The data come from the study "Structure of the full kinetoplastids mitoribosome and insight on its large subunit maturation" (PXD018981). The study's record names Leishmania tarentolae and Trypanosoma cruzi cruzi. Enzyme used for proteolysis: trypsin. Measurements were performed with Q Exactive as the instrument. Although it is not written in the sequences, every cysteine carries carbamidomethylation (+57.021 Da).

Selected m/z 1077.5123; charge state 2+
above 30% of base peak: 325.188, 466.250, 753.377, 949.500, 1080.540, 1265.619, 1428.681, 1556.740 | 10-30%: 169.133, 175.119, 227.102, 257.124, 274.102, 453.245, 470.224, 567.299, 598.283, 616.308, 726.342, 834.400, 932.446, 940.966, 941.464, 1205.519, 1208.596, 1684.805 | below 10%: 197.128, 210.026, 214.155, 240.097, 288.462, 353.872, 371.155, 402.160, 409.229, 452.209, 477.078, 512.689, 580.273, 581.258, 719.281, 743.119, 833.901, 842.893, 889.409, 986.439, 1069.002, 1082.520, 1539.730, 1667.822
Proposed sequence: SGEPVQQYGQMPVWTGPHR - high
PTMs: none | Formula: C95H140N28O28S | Precursor mass error: -0.6 ppm | Matched intensity: 87% | Bonds covered: 14 of 18 | Observed mass: 2153.010 Da | Order taken from the database: S1-E3, P12-V13, P17-H18
Marked peaks: internal-PV-CO = 169.13, y1+ = 175.12, internal-PV = 197.13, internal-EP = 227.10, internal-QQ = 257.12, b3+ = 274.10, internal-PVQ = 325.19, b4+ = 371.16, y3+ = 409.23, b5-H2O+ = 452.21, internal-PVQQ = 453.25, y4+ = 466.25, b5+ = 470.22, y5+ = 567.30, b6-H2O+ = 580.27, b6-NH3+ = 581.26, b6+ = 598.28, internal-PVQQY = 616.31, b7+ = 726.34, y6+ = 753.38, y14-H2O++ = 833.90, b8+ = 889.41, y16-NH3++ = 932.45, y16++ = 940.97, y16++ isotope = 941.46, y8+ = 949.50, p-NH3++ = 1069.00, y9+ = 1080.54, b11+ = 1205.52, y10+ = 1208.60, y11+ = 1265.62, y12+ = 1428.68, y13+ = 1556.74, y14+ = 1684.81